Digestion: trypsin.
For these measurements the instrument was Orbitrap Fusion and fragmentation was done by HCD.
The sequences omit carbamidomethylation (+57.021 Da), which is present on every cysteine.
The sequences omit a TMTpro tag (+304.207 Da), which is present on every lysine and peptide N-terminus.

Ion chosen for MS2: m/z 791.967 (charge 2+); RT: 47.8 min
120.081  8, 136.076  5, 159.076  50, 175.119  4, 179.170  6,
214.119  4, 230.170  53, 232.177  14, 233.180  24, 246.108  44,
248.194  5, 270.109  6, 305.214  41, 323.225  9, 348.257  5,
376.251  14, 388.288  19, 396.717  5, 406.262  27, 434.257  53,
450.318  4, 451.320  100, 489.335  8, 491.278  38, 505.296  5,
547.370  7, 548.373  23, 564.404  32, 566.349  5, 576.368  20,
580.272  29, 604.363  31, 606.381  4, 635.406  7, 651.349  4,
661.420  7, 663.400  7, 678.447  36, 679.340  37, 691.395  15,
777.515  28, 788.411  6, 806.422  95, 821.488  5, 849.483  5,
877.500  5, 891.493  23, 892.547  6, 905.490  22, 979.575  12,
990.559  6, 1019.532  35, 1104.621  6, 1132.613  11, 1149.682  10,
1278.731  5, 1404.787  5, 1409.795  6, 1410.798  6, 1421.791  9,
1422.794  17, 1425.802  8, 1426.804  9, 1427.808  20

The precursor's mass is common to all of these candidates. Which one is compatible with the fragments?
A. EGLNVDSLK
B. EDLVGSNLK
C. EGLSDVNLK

C (EGLSDVNLK).

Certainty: 0.99
Peak identities:
| m/z | ion |
|---|---|
| 214.119 | int(VN) |
| 305.214 | whole tag |
| 406.262 | a1 |
| 434.257 | b1 |
| 451.320 | y1 |
| 491.278 | b2 |
| 564.404 | y2 |
| 576.368 | a3 |
| 604.363 | b3 |
| 661.420 | y3-17 |
| 663.400 | a4 |
| 678.447 | y3 |
| 691.395 | b4 |
| 777.515 | y4 |
| 788.411 | b5-18 |
| 806.422 | b5 |
| 877.500 | a6 |
| 892.547 | y5 |
| 905.490 | b6 |
| 979.575 | y6 |
| 1019.532 | b7 |
| 1104.621 | a8 |
| 1132.613 | b8 |
| 1149.682 | y8 |